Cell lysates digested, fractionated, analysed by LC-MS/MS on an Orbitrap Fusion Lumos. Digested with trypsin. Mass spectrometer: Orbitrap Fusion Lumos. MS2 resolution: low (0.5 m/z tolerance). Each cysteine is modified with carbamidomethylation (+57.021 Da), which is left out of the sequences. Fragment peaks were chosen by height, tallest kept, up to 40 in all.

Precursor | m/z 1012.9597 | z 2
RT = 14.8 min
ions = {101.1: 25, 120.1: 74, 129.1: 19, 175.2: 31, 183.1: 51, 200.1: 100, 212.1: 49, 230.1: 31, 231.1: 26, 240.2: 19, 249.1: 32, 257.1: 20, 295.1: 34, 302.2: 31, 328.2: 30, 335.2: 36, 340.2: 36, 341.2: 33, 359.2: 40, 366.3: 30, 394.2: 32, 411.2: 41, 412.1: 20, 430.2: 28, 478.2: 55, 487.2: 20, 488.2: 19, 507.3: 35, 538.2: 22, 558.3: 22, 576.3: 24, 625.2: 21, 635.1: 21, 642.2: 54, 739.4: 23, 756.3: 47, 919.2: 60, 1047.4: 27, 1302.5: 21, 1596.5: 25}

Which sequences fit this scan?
{"AQQTFFAALGAYNFCCR": 0.99}

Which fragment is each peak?
200.1 [b2] | 120.1 [imm F] | 919.2 [y6] | 642.2 [y4] | 183.1 [b2-NH3] | 756.3 [y5] | 411.2 [b4-H2O] | 335.2 [y2] | 175.2 [y1] | 328.2 [b3] | 1047.4 [y8] | 576.3 [b5] | 558.3 [b5-H2O] | 625.2 [y4-NH3] | 1302.5 [y11]

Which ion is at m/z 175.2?
That's y1 at m/z 175.2, in other words the last residue (R), charge 1+.